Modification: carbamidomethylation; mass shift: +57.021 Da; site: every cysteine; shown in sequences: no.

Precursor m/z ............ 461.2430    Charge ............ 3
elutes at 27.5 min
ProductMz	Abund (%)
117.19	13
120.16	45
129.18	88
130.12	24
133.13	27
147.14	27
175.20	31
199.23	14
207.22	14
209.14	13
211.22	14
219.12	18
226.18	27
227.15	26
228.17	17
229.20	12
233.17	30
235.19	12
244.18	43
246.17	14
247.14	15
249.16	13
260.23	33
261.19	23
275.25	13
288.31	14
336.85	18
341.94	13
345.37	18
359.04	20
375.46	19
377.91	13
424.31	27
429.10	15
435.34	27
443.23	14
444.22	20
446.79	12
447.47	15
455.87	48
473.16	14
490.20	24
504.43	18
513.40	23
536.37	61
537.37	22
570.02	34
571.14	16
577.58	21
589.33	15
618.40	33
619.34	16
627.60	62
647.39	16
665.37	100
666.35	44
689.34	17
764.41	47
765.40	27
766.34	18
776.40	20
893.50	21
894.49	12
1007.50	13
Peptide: KDMDKVETFLR (99%)
Modifications: none; Elemental formula: C60H100N16O19S; Calculated monoisotopic mass: 1380.7071 Da; Precursor error: +0.0 ppm; Share of listed intensity explained: 43%; Bond coverage: 10 of 10; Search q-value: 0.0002; Measured neutral mass: 1380.707 Da; Residues whose order the peaks leave open: none
Assigned peaks: imm(F) = 120.16, y1 = 175.20, b2-H2O = 226.18, b2 = 244.18, y2 = 288.31, y3 = 435.34, y7^2+ = 446.79, b4 = 490.20, y8^2+ = 504.43, y4 = 536.37, y4 M+1 = 537.37, y9^2+ = 570.02, b5 = 618.40, b5 M+1 = 619.34, y10^2+ = 627.60, y5 = 665.37, y5 M+1 = 666.35, y6 = 764.41, y6 M+1 = 765.40

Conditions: The sample was taken from Homo sapiens. The sample: material: cerebrospinal fluid; clinical group: preeclampsia. Digestion: trypsin. Acquired on Orbitrap Fusion Lumos. Fragment m/z values are accurate only to about 0.5.